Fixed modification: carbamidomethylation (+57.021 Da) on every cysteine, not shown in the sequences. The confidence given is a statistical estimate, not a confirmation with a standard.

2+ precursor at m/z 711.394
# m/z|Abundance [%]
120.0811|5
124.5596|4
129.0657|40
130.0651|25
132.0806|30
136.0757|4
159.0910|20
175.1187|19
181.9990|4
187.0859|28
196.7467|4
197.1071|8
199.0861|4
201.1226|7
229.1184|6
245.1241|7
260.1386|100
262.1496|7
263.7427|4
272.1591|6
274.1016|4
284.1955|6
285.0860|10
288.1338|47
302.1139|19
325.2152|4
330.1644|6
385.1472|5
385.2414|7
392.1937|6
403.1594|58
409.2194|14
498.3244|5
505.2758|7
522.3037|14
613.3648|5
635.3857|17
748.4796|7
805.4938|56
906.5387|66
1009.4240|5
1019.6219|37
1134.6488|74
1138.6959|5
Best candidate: TWDLTGLLLFSR
Confidence in the match: 99%
Not ruled out: none
Chemical formula: C67H104N16O18
Bond coverage: 9 of 11
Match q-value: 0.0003
Organism: Homo sapiens
Peak identities: 120.08 -> immonium F, 159.09 -> immonium W, 175.12 -> y1, 201.12 -> internal-DL-CO, 229.12 -> internal-DL, 245.12 -> y2-NH3, 260.14 -> a2, 262.15 -> y2, 272.16 -> internal-LTG, 284.20 -> internal-GLL, 288.13 -> b2, 302.11 -> internal-WD, 330.16 -> internal-DLT, 385.15 -> b3-H2O, 385.24 -> internal-LTGL, 392.19 -> y3-NH3, 403.16 -> b3, 409.22 -> y3, 505.28 -> y4-NH3, 522.30 -> y4, 635.39 -> y5, 805.49 -> y7, 906.54 -> y8, 1019.62 -> y9, 1134.65 -> y10

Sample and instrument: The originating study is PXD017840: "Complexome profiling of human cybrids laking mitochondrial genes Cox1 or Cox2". Species: Homo sapiens. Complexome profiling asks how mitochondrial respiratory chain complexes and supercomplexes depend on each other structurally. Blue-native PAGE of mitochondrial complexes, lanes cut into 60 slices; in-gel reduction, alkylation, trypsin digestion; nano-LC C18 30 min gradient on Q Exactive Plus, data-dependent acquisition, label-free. Sample details: run type: fraction series; strain: 143B osteosarcoma-derived cybrid; genotype: lacking mitochondrial MT-CO2 (Cox2); extract: blue-native gel slice, in-gel tryptic digest; fraction: 32. Cleaved with trypsin. Method used for fragmentation: HCD.